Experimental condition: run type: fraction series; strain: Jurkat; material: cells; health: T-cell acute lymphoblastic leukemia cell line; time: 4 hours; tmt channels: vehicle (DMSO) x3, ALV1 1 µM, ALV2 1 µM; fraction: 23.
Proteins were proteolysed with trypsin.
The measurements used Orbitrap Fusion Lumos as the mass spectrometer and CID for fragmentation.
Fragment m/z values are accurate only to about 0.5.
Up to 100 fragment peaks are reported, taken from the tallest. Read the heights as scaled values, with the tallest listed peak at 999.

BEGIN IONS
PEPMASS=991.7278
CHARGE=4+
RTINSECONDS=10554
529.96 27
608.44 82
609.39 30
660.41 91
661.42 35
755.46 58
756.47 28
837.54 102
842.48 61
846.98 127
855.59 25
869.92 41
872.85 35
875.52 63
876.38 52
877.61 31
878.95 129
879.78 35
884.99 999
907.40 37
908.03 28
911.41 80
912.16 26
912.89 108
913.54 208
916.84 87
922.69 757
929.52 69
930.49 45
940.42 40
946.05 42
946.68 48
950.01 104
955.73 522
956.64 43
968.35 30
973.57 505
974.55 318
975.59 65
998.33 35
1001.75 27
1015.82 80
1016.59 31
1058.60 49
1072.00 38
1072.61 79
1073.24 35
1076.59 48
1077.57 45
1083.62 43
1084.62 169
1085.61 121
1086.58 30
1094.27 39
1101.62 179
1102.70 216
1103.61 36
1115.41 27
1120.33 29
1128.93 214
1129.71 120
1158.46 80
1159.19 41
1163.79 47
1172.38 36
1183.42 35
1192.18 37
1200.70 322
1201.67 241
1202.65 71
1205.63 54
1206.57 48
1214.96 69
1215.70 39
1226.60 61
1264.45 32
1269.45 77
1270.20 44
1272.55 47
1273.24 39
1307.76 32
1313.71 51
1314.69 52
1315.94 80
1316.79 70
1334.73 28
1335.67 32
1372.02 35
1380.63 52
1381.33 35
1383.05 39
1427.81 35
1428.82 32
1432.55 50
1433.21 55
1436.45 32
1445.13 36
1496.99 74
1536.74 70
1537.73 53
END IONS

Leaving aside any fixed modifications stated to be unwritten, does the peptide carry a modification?
Yes, the peptide has a TMT 6/10/11-plex tag on the N-terminus.

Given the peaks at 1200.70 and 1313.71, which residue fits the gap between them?
The two peaks differ by 113.01; this matches leucine or isoleucine (L/I), residue mass 113.08.

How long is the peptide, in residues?
The peptide has 33 residues.

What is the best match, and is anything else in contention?
- (tmt)-SSGFFSSFEESDIENHLISGHNIVQPTDIEENR	confident

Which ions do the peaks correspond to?
973.57: y(8)
1200.70: y(10)
974.55: y(8) 13C
1201.67: y(10) 13C
1128.93: b(18)++
1101.62: y(9)
1084.62: y(9)-NH3 or y(19)-H2O++
660.41: y(5)
608.44: b(4)
911.41: y(16)++ or b(7)-H2O
1315.94: y(23)++
1536.74: b(12)
929.52: b(7)
842.48: b(6)
755.46: b(5)
1205.63: b(9)
1537.73: b(12) 13C
1314.69: y(11) 13C
1313.71: y(11)
1058.60: b(8)-H2O
1206.57: b(9) 13C
1076.59: b(8)
930.49: b(7) 13C
1083.62: y(9)-H2O
661.42: y(5) 13C
1427.81: y(12)
1428.82: y(12) 13C
609.39: b(4) 13C
756.47: b(5) 13C
1334.73: b(10)